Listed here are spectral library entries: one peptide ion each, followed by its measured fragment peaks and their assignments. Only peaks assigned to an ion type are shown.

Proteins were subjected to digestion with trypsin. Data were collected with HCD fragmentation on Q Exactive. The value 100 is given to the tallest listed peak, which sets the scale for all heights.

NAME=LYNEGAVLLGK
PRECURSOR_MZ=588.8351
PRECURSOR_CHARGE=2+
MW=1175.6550
m/z,Rel. Int.,ion
84.0447,4,E-H2O immonium
84.0811,8,K-NH3 immonium
86.0968,83,L/I immonium
87.0556,6,N immonium
129.1022,11,y1-H2O
130.0860,5,y1-NH3
136.0755,100,Y immonium
147.1125,9,y1
186.1232,4,y2-H2O
204.1339,18,y2
228.1338,6,int GAV
244.0922,7,int NE
249.1592,68,a2
277.1541,14,b2
278.1129,8,int YN
317.2175,13,y3
341.2176,5,int GAVL
372.1503,7,int NEGA
391.1964,3,b3
430.3015,11,y4
529.3696,5,y5
657.4280,13,y7
786.4702,7,y8
Confidence: almost certain

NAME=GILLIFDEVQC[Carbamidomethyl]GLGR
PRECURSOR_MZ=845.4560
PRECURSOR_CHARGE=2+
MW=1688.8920
m/z,Rel. Int.,ion
120.0808,5,F immonium
143.1177,14,a2
171.1125,26,b2
175.1187,5,y1
199.1802,14,int IL-CO
227.1750,17,int IL
232.1400,13,y2
263.1020,2,int FD
284.1963,97,b3
340.2587,3,int ILL
345.2239,3,y3
369.2852,15,a4
392.1446,3,int FDE
397.2801,37,b4
402.2451,9,y4
482.3693,5,a5
510.3644,4,b5
545.2493,2,y5-NH3
562.2761,14,y5
673.3076,4,y6-NH3
690.3336,17,y6
789.4020,17,y7
900.4345,3,y8-H2O
918.4442,27,y8
1033.4713,38,y9
1163.5159,3,y10-NH3
1180.5398,100,y10
1293.6240,49,y11
1406.7079,14,y12
Confidence: almost certain

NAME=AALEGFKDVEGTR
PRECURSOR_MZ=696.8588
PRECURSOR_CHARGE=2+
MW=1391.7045
m/z,Rel. Int.,ion
115.0867,34,a2
120.0808,17,F immonium
143.0814,51,b2
157.1334,13,int AL-CO
158.0923,9,y1-NH3
175.1188,32,y1
185.1283,14,int AL
215.1388,17,int LE-CO
243.1337,34,int LE
256.1653,58,b3
300.1550,15,int LEG
333.1878,50,y3
385.2079,9,b4
402.7137,10,y7^2+
462.2306,20,y4
504.7588,36,y9^2+
560.2754,23,y10-H2O^2+
561.3004,54,y5
569.2799,31,y10^2+
625.8220,48,y11^2+
661.3406,21,y12^2+
676.3254,66,y6
687.8541,8,p-H2O^2+
804.4199,56,y7
832.4185,8,b8
951.4880,27,y8
1008.5101,100,y9
1119.5431,10,y10-H2O
1137.5529,60,y10
1250.6371,12,y11
Confidence: almost certain

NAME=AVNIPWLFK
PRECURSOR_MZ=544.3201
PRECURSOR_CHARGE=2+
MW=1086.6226
m/z,Rel. Int.,ion
84.0813,10,K-NH3 immonium
86.0969,65,L/I immonium
87.0558,13,N immonium
120.0810,22,F immonium
129.1024,12,y1-H2O
130.0863,5,y1-NH3
143.1179,100,a2
147.1127,12,y1
159.0915,4,W immonium
171.1127,38,b2
200.1393,23,int NI-CO
214.1185,8,int VN
228.1341,6,int NI
256.1442,8,int PW-CO
284.1392,27,int PW
285.1557,33,b3
294.1808,10,y2
397.2234,23,int IPW
407.2651,12,y3
593.3448,5,y4
690.3970,49,y5
803.4808,5,y6
917.5240,12,y7
Confidence: almost certain

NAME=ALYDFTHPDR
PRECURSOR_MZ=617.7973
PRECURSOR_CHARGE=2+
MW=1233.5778
m/z,Rel. Int.,ion
86.0969,93,L/I immonium
110.0715,31,H immonium
120.0809,27,F immonium
136.0756,100,Y immonium
157.1334,93,a2
175.1189,44,y1
185.1283,38,b2
251.1022,5,int YD-CO
279.0973,13,int YD
370.1715,6,y3-NH3
386.6901,8,y6^2+
387.1981,50,y3
392.1811,4,int LYD
444.2036,8,y7^2+
463.2181,4,b4
524.2574,24,y4
525.7355,17,y8^2+
625.3047,26,y5
772.3729,29,y6
887.3995,36,y7
1050.4631,36,y8
Confidence: almost certain